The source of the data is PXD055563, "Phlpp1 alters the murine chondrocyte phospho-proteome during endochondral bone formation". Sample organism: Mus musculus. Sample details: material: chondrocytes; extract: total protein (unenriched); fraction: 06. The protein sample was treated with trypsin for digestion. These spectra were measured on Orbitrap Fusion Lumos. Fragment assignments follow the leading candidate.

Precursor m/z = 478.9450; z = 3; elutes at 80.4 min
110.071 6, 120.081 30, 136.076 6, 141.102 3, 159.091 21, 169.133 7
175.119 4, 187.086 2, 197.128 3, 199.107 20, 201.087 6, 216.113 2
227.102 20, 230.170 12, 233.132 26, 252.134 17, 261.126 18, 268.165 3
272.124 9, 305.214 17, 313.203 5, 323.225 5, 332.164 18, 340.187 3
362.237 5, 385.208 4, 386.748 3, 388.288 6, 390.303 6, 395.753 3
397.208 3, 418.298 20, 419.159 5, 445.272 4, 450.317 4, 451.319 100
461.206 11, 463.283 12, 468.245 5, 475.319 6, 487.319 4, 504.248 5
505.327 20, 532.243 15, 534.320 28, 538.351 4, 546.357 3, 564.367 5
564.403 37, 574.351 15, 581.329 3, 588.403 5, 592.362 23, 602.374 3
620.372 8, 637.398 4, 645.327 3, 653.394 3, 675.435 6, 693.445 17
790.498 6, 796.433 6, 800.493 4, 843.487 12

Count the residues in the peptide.
The peptide is 10 residues long.

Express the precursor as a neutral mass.
Evaluating 3 × (m/z − 1.00728) gives 1433.813 Da.

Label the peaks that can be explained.
451.319 -> y1, 564.403 -> y2, 693.445 -> y3, 790.498 -> y4, 395.753 -> y4++, 261.126 -> b2, 332.164 -> b3, 461.206 -> b4, 532.243 -> b5, 645.327 -> b6, 675.435 -> y3-H2O, 386.748 -> y4-H2O++, 197.128 -> b2-CH4SO, 268.165 -> b3-CH4SO, 397.208 -> b4-CH4SO, 468.245 -> b5-CH4SO, 581.329 -> b6-CH4SO, 233.132 -> a2, 504.248 -> a5, 272.124 -> internal-AEA, 340.187 -> internal-IPE, 385.208 -> internal-IAEA, 305.214 -> tag ion

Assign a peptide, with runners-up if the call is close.
M[+15.9949]IAEAIPELK[+304.2071]
Confidence: very strong, 99%

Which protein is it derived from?
Malate dehydrogenase, mitochondrial (Mdh2, P08249), residues 315 to 324.

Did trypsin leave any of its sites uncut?
No missed cleavages.

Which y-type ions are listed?
y1, y2, y3 and y4.

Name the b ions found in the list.
b2, b3, b4, b5 and b6.